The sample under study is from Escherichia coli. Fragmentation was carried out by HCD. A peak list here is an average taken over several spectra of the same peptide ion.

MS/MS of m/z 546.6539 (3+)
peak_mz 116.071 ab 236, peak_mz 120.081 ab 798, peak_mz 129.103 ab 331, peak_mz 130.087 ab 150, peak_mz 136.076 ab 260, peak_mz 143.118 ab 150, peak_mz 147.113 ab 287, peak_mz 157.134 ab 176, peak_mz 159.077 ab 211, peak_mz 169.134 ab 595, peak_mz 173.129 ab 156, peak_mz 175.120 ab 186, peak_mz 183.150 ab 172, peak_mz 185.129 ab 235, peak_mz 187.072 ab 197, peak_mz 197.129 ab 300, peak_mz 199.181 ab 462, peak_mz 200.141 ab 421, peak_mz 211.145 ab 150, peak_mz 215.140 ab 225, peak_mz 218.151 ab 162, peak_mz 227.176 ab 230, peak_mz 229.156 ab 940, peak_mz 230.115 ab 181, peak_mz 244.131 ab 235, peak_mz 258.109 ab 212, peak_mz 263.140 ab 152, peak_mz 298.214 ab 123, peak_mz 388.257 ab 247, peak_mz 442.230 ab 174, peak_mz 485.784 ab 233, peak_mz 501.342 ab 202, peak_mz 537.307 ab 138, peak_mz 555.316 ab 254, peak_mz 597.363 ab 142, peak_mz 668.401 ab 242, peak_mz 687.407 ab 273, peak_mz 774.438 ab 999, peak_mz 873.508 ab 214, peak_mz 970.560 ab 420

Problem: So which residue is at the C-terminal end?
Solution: That is lysine (K).

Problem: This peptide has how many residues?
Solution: Its length is 17 residues.

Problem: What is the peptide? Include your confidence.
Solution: LLAGELAPVSGEIGLAK
Conf.: 0.99

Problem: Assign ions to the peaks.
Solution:
  129.103 y1-H2O
  130.087 y1-NH3
  147.113 y1
  199.181 a2
  200.141 y2-H2O
  218.151 y2
  227.176 b2
  244.131 internal-VSG
  258.109 internal-AGE
  298.214 b3
  388.257 y4
  485.784 y10++
  501.342 y5
  597.363 b6
  668.401 b7
  687.407 y7
  774.438 y8
  873.508 y9
  970.560 y10

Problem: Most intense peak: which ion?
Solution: Assignment for m/z 774.438: y8, i.e. the last 8 residues (SGEIGLAK), charge 1+.

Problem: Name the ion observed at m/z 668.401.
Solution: Ion: b7. m/z: 668.401. Corresponds to the first 7 residues (LLAGELA), charge 1+.